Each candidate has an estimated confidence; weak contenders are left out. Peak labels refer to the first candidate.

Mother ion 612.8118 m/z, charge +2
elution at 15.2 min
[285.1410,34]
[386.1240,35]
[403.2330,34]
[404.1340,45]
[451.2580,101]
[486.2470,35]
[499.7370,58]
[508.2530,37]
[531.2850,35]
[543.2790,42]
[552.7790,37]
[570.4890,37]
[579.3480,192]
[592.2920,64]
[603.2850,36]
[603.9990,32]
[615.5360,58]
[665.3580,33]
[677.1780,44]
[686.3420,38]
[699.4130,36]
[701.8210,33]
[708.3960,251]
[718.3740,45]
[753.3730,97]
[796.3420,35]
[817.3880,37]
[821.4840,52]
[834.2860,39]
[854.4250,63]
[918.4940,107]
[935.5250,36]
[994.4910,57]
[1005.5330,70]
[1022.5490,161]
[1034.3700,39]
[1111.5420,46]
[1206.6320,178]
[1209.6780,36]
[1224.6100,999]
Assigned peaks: {"451.2580": "y3", "579.3480": "y4", "708.3960": "y5", "821.4840": "y6", "935.5250": "y7", "1022.5490": "y8", "404.1340": "b4", "918.4940": "y7-NH3", "1005.5330": "y8-NH3", "386.1240": "b4-H2O", "1224.6100": "p"}
ID: DSSNLEKIYR
Probability correct: 99%
Calculated mass: 1223.6146 Da | Error: -4.5 ppm | Share of listed intensity explained: 59% | Cleavages seen: 6 of 9 | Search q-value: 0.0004 | Source protein: Serine/threonine-protein kinase SIK1 (SIK1, P57059) | Residues the ladder does not order: D1-S2, I8-R10

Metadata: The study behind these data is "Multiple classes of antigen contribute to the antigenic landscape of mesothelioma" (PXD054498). Derived from Homo sapiens. Sample details: material: pleural effusion cells; clinical group: epithelioid malignant pleural mesothelioma; extract: HLA class I peptides (W6/32 immunoprecipitation). No protease was used to prepare these peptides. Instrument used: Bruker Daltonics timsTOF series.